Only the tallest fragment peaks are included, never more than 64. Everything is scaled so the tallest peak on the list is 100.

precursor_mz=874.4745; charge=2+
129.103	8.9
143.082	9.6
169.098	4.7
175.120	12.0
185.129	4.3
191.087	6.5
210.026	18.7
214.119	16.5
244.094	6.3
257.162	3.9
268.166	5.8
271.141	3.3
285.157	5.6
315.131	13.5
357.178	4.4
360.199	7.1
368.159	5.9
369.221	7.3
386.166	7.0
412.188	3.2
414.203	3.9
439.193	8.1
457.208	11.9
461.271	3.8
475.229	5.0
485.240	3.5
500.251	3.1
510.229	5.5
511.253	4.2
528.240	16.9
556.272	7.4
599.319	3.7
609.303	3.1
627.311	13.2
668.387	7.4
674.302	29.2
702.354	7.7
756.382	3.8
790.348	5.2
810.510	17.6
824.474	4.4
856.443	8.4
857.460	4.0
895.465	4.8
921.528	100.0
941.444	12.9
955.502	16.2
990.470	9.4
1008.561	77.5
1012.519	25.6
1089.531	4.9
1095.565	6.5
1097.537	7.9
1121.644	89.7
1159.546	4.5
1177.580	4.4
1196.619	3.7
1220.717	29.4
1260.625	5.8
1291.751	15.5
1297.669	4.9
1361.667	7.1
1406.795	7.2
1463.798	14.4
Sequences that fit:
1) AAAAGDAVLSPGVTGHVVR, 99%
Formula: C75H126N24O24
Calculated mass: 1746.9377 Da
Precursor mass error: -1.8 ppm
Matched intensity: 61%
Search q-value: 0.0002
Source protein: Transcriptional regulatory protein LiaR (liaR7, A0ABY3Z0N4)
Residues: 128-146
Protein's organism: Streptomyces rimosus
Peaks accounted for:
129.103	8.9 "none"
143.082	9.6 "b2"
169.098	4.7 "none"
175.120	12.0 "y1"
185.129	4.3 "none"
191.087	6.5 "none"
210.026	18.7 "none"
214.119	16.5 "b3"
244.094	6.3 "internal AGD"
257.162	3.9 "y2-NH3"
268.166	5.8 "none"
271.141	3.3 "internal AAAG"
285.157	5.6 "b4"
315.131	13.5 "internal AAGD"
357.178	4.4 "none"
360.199	7.1 "none"
368.159	5.9 "none"
369.221	7.3 "none"
386.166	7.0 "none"
412.188	3.2 "none"
414.203	3.9 "none"
439.193	8.1 "b6-H2O"
457.208	11.9 "b6"
461.271	3.8 "y9++"
475.229	5.0 "none"
485.240	3.5 "none"
500.251	3.1 "a7"
510.229	5.5 "b7-H2O"
511.253	4.2 "none"
528.240	16.9 "b7"
556.272	7.4 "none"
599.319	3.7 "a8"
609.303	3.1 "b8-H2O"
627.311	13.2 "b8"
668.387	7.4 "y6"
674.302	29.2 "none"
702.354	7.7 "none"
756.382	3.8 "none"
790.348	5.2 "none"
810.510	17.6 "none"
824.474	4.4 "y8"
856.443	8.4 "none"
857.460	4.0 "none"
895.465	4.8 "none"
921.528	100.0 "y9"
941.444	12.9 "none"
955.502	16.2 "none"
990.470	9.4 "none"
1008.561	77.5 "y10"
1012.519	25.6 "none"
1089.531	4.9 "none"
1095.565	6.5 "none"
1097.537	7.9 "none"
1121.644	89.7 "y11"
1159.546	4.5 "none"
1177.580	4.4 "none"
1196.619	3.7 "none"
1220.717	29.4 "y12"
1260.625	5.8 "none"
1291.751	15.5 "y13"
1297.669	4.9 "none"
1361.667	7.1 "none"
1406.795	7.2 "none"
1463.798	14.4 "y15"

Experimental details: The origin of the sample is Streptomyces rimosus subsp. rimosus. Conditions of this sample: material: cells. enzyme=trypsin. The instrument in this experiment was Q Exactive HF. Note that fragments of known charge are reported as if singly charged.